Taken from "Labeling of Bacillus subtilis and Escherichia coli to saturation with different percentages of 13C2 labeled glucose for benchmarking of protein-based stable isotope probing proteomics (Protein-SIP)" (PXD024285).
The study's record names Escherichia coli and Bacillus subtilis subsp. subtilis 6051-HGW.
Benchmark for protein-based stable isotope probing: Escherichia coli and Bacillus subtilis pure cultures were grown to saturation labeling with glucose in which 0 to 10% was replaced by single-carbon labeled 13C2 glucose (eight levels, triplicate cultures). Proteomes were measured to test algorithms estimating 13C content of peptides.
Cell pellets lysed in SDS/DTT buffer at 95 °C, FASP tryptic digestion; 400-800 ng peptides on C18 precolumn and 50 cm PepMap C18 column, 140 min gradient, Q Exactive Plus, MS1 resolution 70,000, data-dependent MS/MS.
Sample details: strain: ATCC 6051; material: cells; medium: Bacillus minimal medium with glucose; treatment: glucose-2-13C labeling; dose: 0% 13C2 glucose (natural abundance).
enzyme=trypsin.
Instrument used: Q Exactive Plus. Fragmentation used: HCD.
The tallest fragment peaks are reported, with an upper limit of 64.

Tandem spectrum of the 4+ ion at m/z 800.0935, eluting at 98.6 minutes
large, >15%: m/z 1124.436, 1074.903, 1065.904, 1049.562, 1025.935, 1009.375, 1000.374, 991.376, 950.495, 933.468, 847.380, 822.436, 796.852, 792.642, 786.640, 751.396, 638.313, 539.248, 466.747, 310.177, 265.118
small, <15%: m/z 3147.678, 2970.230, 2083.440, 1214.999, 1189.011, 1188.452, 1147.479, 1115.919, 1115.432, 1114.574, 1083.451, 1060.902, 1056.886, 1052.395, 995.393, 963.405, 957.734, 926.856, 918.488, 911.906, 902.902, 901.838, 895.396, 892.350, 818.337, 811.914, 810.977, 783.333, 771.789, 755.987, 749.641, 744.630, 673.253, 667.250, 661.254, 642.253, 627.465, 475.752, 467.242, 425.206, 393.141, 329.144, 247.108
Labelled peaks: 822.44: y7, 751.40: y6, 1074.90: b20(2+), 638.31: y5, 1009.38: b19(2+), 950.50: y8, 310.18: y2, 1000.37: b19-H2O(2+), 933.47: y8-NH3, 539.25: y4, 265.12: a2, 1065.90: b20-H2O(2+), 1025.94: y19(2+), 1049.56: y9, 466.75: y8-H2O(2+), 1124.44: b21(2+), 847.38: y15(2+), 796.85: y14(2+), 1188.45: b22(2+), 642.25: b5-H2O, 1115.43: b21-H2O(2+), 1115.92: b21-NH3(2+), 1083.45: y20(2+), 425.21: y3, 818.34: b7, 329.14: internal VND, 911.91: y16(2+), 1215.00: b23-H2O(2+), 1147.48: b10, 467.24: y8-NH3(2+), 902.90: y16-H2O(2+), 393.14: internal NDY, 475.75: y8(2+)
Putative peptide: EYTEHASITDGGNETSASEMVQALVNDYK with a calcium ion in place of two protons (+37.947 Da) (unlocalised) (90%)
Source protein: Metalloregulation DNA-binding stress protein (mrgA, P37960)
Location: 81-109
Organism: Bacillus subtilis